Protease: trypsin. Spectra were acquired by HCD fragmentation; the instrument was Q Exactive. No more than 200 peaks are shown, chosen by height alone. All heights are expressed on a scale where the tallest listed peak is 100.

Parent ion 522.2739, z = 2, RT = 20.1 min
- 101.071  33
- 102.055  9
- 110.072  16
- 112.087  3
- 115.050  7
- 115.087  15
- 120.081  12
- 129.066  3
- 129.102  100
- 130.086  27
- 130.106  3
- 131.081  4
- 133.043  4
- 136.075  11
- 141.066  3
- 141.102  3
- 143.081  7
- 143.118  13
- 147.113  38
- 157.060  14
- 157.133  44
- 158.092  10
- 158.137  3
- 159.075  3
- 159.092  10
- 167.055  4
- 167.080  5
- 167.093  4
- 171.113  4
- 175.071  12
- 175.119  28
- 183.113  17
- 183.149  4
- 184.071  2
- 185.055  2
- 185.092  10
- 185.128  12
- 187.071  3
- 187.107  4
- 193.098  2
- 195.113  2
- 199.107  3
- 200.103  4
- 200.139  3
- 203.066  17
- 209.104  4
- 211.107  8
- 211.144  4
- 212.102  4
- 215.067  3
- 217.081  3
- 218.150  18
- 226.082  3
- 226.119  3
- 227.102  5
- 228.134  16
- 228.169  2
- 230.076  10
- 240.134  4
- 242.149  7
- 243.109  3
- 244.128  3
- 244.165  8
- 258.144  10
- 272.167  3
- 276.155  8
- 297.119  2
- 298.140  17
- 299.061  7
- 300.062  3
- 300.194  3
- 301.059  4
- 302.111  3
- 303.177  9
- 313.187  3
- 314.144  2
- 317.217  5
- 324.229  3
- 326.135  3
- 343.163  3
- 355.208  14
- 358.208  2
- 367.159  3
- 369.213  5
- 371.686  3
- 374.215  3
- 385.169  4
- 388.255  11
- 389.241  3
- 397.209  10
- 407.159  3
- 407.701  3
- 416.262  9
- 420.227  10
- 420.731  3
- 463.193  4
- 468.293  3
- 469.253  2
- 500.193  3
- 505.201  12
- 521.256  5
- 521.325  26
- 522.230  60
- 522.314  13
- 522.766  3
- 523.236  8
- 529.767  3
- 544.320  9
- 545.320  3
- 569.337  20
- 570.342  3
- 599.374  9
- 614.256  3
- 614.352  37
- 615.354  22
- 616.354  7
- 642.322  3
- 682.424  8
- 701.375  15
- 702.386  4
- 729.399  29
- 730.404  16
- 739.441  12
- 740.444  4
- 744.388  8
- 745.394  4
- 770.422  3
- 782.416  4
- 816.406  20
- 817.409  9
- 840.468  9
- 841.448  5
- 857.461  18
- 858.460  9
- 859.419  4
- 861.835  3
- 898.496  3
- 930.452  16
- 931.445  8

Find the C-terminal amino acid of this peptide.
Lysine (K).

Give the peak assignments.
imm E 102.055, y1-18 129.102, y1-17 130.086, y1-18 iso1 130.106, y1 147.113, a2 200.139, b2-17 211.107, y2 218.150, b2 228.134, int. AVA 242.149, int. PEA 298.140, y3-17 300.194, y3 317.217, b3-17 326.135, b3 343.163, int. SPEA 385.169, y4 388.255, int. PEAV 397.209, y6 614.352, y6 iso1 615.354, y6 iso2 616.354, y7 701.375, y8 816.406, y8 iso1 817.409, y9 930.452

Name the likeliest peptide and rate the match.
1) LNDSPEAVAK, firm, 99%

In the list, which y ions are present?
y1, y2, y3, y4, y6, y7, y8 and y9.

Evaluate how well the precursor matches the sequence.
Computed m/z 522.2720, giving +3.6 ppm error.

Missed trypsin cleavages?
Zero missed sites.